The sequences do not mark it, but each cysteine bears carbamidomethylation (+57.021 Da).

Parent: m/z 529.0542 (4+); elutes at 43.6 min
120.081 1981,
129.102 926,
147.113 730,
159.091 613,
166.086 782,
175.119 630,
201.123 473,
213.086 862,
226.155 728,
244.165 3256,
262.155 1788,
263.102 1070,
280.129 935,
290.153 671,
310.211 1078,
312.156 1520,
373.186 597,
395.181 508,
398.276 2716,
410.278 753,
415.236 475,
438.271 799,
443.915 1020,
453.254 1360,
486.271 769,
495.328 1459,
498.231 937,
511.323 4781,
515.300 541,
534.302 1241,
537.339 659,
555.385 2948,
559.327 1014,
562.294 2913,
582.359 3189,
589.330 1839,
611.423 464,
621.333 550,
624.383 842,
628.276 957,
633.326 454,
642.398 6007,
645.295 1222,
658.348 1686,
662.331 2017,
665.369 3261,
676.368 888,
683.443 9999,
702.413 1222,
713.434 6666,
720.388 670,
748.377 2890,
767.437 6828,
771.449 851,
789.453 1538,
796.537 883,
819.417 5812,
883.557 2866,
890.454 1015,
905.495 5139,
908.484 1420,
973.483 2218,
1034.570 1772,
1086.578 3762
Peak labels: 120.081 (immonium F), 129.102 (y1-H2O+), 147.113 (y1+), 159.091 (immonium W), 213.086 (int PD), 226.155 (y2-H2O+), 244.165 (y2+), 312.156 (int PDV), 373.186 (int GPFA), 395.181 (int HWA), 398.276 (b4+), 415.236 (int IGPF), 443.915 (y12+++), 453.254 (y8++), 495.328 (b5+), 511.323 (y5+), 559.327 (y10++), 562.294 (int PDVIH), 582.359 (y6+), 624.383 (b6-H2O+), 642.398 (b6+), 665.369 (y12++), 713.434 (b7+), 748.377 (int PDVIHW), 767.437 (b8-NH3+), 905.495 (y8+)
Candidate: KVIGPFAAPDVIHWAPGLPK
Confidence in the match: 99%
Mods: none
Formula: C103H157N25O23
Calculated monoisotopic mass: 2112.1884 Da
Precursor mass error: -0.3 ppm
Intensity explained: 51%
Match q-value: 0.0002
Source protein: Acetyl-coenzyme A synthetase (PPAR00522_LOCUS11893, A0A6U0VSC6)
Position in protein: 607-626
Measured neutral mass: 2112.188 Da
Residues the ladder does not order: K1-G4, P9-D10, V11-I12, H13-W14, P16-L18

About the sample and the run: The sample originates from Polytomella sp. SAG 198.80. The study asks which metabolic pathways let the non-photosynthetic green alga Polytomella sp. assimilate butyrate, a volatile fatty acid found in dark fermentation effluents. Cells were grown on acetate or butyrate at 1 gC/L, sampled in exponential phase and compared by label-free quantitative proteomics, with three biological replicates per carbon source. Sample conditions: strain: SAG 198.80; material: cells; medium: HBP medium with butyrate (1 gC/L); time: exponential growth phase. Digestion enzyme: trypsin. These spectra were measured on Q Exactive HF.